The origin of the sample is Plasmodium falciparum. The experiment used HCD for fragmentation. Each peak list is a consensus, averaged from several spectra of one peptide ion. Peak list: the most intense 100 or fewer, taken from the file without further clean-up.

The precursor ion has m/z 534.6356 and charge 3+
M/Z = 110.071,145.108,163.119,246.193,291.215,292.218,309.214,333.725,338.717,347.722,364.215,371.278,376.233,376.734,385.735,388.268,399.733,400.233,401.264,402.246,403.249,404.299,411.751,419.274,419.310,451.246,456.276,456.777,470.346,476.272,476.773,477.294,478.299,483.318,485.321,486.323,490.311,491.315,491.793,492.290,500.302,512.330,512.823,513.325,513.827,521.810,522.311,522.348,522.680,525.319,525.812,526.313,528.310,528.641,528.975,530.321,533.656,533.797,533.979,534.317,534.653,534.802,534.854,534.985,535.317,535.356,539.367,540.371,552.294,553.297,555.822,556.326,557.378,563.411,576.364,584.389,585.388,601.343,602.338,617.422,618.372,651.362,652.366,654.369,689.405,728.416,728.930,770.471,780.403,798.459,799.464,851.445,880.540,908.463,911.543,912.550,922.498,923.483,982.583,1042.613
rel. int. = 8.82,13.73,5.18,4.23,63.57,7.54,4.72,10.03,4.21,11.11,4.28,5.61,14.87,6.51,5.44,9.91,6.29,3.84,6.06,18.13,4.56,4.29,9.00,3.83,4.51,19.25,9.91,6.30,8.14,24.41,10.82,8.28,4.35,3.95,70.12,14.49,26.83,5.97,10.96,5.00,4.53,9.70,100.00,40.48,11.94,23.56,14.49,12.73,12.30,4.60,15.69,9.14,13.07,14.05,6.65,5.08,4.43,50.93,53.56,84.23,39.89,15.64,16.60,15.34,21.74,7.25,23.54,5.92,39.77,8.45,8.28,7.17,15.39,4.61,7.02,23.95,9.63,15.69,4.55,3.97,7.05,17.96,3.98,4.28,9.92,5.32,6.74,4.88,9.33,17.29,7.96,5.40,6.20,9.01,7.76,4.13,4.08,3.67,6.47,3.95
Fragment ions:
291.215	y1
451.246	y2
552.294	y3
651.362	y4
780.403	y5
851.445	y6
908.463	y7
371.278	b2
470.346	b3
557.378	b4
347.722	b5^2+
376.233	b6^2+
411.751	b7^2+
476.272	b8^2+
525.812	b9^2+
539.367	b4-H2O
338.717	b5-H2O^2+
110.071	Imm-H
145.108	cleaved tag
292.218	y1 isotope
376.734	b6^2+ isotope
476.773	b8^2+ isotope
526.313	b9^2+ isotope
540.371	b4-H2O isotope
553.297	y3 isotope
652.366	y4 isotope
Candidates, best first:
1. (+144.10)-LLVSHGAEVTC(+57.02)K(+144.10): near certain
Mods: an iTRAQ 4-plex tag on the N-terminus, carbamidomethylation on C11 and an iTRAQ 4-plex tag on K12; Formula: C64[13C]6H120N18[15N]2O20S; Calculated monoisotopic mass: 1600.8850 Da; Share of listed intensity explained: 27%; Bonds covered: 10 of 11; Residues the ladder does not order: L1-L2